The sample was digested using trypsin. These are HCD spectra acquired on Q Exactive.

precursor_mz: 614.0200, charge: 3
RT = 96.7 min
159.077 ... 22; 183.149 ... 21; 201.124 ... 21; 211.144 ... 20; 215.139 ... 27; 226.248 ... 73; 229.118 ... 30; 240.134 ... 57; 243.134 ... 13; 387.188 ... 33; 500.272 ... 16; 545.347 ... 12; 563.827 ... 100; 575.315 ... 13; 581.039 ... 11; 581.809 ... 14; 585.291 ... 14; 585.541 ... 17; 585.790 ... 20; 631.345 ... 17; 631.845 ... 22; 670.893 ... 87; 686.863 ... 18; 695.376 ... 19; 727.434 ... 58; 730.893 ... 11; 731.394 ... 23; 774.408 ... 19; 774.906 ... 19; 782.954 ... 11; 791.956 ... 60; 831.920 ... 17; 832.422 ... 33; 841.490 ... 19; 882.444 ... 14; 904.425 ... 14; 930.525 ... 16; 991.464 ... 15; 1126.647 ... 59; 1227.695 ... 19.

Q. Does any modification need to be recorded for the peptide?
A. None.

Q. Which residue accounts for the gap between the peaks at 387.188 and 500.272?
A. The gap is 113.084, which matches leucine or isoleucine (L/I), residue mass 113.084.

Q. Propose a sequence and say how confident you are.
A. GTVEIITPVELIKQGDK
Certainty: 0.99

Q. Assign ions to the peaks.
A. 159.08 -> b2+; 201.12 -> internal TV; 215.14 -> internal IT; 229.12 -> internal VE; 240.13 -> b3-H2O+; 243.13 -> internal EI; 387.19 -> b4+; 500.27 -> b5+; 563.83 -> y10++; 575.32 -> y5+; 670.89 -> y12++; 727.43 -> y13++; 782.95 -> y14-H2O++; 791.96 -> y14++; 841.49 -> y15++; 930.53 -> y8+; 1126.65 -> y10+; 1227.70 -> y11+